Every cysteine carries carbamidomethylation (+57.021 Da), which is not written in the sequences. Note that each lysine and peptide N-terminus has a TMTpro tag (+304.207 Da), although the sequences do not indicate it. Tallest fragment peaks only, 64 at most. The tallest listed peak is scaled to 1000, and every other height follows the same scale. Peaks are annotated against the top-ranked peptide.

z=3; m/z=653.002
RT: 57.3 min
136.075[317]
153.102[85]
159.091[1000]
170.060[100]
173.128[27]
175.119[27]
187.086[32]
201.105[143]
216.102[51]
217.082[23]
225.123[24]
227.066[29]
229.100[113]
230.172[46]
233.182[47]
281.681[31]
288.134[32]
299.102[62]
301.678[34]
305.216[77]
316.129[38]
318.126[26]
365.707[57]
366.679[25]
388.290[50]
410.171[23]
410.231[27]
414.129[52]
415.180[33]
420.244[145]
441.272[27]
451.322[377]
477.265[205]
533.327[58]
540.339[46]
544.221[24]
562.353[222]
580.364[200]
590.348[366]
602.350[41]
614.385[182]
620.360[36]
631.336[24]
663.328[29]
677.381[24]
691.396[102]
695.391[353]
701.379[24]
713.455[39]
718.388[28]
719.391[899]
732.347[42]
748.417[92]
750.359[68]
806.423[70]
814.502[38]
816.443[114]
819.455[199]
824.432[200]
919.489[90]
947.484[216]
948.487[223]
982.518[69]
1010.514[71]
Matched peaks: immonium W at 159.091 | internal-PM-CO at 201.105 | internal-PM at 229.100 | y2-H2O²⁺ at 281.681 | internal-WE-CO at 288.134 | whole tag at 305.216 | internal-WE at 316.129 | internal-MW at 318.126 | internal-PMW at 415.180 | b1 at 420.244 | y1 at 451.322 | b2 at 477.265 | internal-EPMW at 544.221 | a3 at 562.353 | y2 at 580.364 | b3 at 590.348 | y3-H2O at 677.381 | a4 at 691.396 | y3 at 695.391 | b4-H2O at 701.379 | b4 at 719.391 | y4-H2O at 806.423 | b5 at 816.443 | y4 at 824.432 | a6 at 919.489 | b6 at 947.484 | b6 M+1 at 948.487 | y5 at 1010.514
Interpretation: DGIEPMWEDEK
ID confidence: 99%
Molecular formula: C74[13C]14H135N15[15N]4O28S; Theoretical neutral mass: 1955.9796 Da; Intensity explained: 72%; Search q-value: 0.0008; Protein: Eukaryotic translation initiation factor 4E (EIF4E, P06730); Residues: 96-106; Precursor neutral mass: 1955.984 Da; Residues whose order the peaks leave open: none

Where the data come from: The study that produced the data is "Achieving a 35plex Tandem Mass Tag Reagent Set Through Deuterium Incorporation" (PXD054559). organism=Homo sapiens. The sample: material: cells. Proteins were cut into peptides with trypsin. Acquired with HCD fragmentation.